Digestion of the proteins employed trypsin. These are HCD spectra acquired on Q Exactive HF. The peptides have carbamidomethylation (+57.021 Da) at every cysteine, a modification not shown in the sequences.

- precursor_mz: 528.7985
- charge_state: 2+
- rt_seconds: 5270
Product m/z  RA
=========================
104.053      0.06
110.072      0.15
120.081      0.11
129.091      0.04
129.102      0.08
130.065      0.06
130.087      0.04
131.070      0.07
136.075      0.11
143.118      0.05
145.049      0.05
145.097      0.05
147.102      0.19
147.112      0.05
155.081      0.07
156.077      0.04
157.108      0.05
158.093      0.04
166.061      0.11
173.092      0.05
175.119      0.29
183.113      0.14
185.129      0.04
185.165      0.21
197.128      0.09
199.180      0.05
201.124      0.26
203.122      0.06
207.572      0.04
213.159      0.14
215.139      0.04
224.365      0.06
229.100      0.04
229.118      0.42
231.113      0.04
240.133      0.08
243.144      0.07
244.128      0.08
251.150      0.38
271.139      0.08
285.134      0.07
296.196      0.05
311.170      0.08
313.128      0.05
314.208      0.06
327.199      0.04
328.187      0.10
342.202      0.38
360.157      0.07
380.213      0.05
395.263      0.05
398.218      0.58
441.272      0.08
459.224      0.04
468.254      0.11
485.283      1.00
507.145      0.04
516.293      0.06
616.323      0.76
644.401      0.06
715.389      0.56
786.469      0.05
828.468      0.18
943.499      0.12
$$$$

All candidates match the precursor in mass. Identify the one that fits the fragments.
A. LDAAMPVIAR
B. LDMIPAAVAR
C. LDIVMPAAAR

(C)
The b and y ions that match come to 4 for A, 5 for B and 10 for C.

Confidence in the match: firm
Identified fragments:
| m/z | ion |
|---|---|
| 175.12 | y1+ |
| 485.28 | y5+ |
| 243.14 | y5++ |
| 616.32 | y6+ |
| 715.39 | y7+ |
| 828.47 | y8+ |
| 943.50 | y9+ |
| 229.12 | b2+ |
| 342.20 | b3+ |
| 441.27 | b4+ |
| 157.11 | y1-H2O+ |
| 158.09 | y1-NH3+ |
| 468.25 | y5-NH3+ |
| 201.12 | a2+ |
| 314.21 | a3+ |
| 185.17 | int. IV-CO |
| 213.16 | int. IV |
| 229.10 | int. MP |
| 240.13 | int. PAA |
| 311.17 | int. PAAA |
| 328.19 | int. DIV |
| 459.22 | int. DIVM |
| 104.05 | Imm-M |